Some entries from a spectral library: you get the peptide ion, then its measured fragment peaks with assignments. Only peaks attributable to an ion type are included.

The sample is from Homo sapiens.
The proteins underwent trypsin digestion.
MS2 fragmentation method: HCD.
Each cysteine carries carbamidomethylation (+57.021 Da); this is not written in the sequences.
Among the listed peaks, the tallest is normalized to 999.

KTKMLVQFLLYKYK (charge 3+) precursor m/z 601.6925
120.08	296	imm F
129.10	999	y1-H2O
130.09	64	y1-NH3
136.08	130	imm Y
147.11	152	y1
200.14	44	VQ-CO internal
212.14	29	b2-H2O
228.13	223	VQ internal
230.15	62	b2
233.17	135	FL-CO internal
261.16	112	FL internal
292.16	314	y2-H2O
310.18	340	y2
341.22	28	b3-NH3
351.22	42	b6++
357.71	48	y5++
405.25	30	LYK internal
406.74	39	b7-NH3++
415.25	24	b7++
438.27	202	y3
472.29	29	KMLV internal
487.79	58	y7++
543.31	107	y8-NH3++
568.31	66	LYKY internal
585.35	35	b5-NH3
596.02	91	precursor-NH3+++
684.41	44	b6-NH3
701.44	144	b6
714.42	589	y5
812.46	40	b7-NH3
827.50	350	y6
829.50	187	b7
837.99	122	y13++
974.57	320	y7
1085.60	114	y8-NH3
1102.63	58	y8
1103.62	64	y8 isotope
Est. probability: 0.99

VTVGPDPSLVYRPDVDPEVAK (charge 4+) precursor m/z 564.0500
127.09	97	GP-CO internal
129.10	180	y1-H2O
130.09	131	y1-NH3
136.08	37	imm Y
147.11	144	y1
155.08	96	GP internal
157.10	43	VG internal
167.08	50	PS-H2O internal
173.13	450	a2
183.11	129	b2-H2O
185.09	108	PS internal
185.17	171	LV-CO internal
200.14	26	y2-H2O
201.12	348	b2
213.09	300	PD internal
213.16	100	LV internal
218.15	226	y2
227.10	153	PE internal
270.11	303	GPD internal
272.16	34	y5++
282.18	121	b3-H2O
312.16	29	PDV internal
317.22	157	y3
320.17	24	YR internal
326.17	92	PEV internal
357.21	35	b4
369.18	179	VGPD internal
397.21	86	PEVA internal
419.24	29	VYR internal
427.19	32	PDVD internal
525.31	36	y5-H2O
532.26	23	YRPD internal
532.33	30	LVYR internal
543.32	999	y5
551.29	35	b6-H2O
562.31	32	y15+++
569.30	97	b6
644.83	310	y11++
694.37	312	y12++
735.37	117	b8-H2O
750.91	127	y13++
751.41	155	y13++ isotope
757.41	46	y7
789.43	46	b15-H2O++
794.43	164	y14++
833.95	145	y15-H2O++
834.45	184	y15-H2O++ isotope
842.95	186	y15++
951.49	30	y9-H2O
969.50	38	y9
1045.54	160	b20-NH3++
Est. probability: 0.90

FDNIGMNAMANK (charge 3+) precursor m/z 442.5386
120.08	771	imm F
129.10	999	y1-H2O
130.09	346	y1-NH3
147.11	609	y1
235.11	105	a2
244.13	109	y2-NH3
261.16	354	y2
263.10	146	b2
315.17	72	y3-NH3
317.13	140	MNA internal
332.19	855	y3
343.16	34	DNI internal
377.15	227	b3
462.24	133	a4
463.24	868	y4
490.23	146	b4
519.26	80	a5
530.23	241	b5-NH3
534.27	451	y5
547.25	297	b5
631.29	225	y6-NH3
648.32	288	y6
661.27	107	b6-NH3
678.29	39	b6
762.34	40	y7-NH3
792.34	41	b7
836.38	34	y8
846.36	38	b8-NH3
Est. probability: 0.99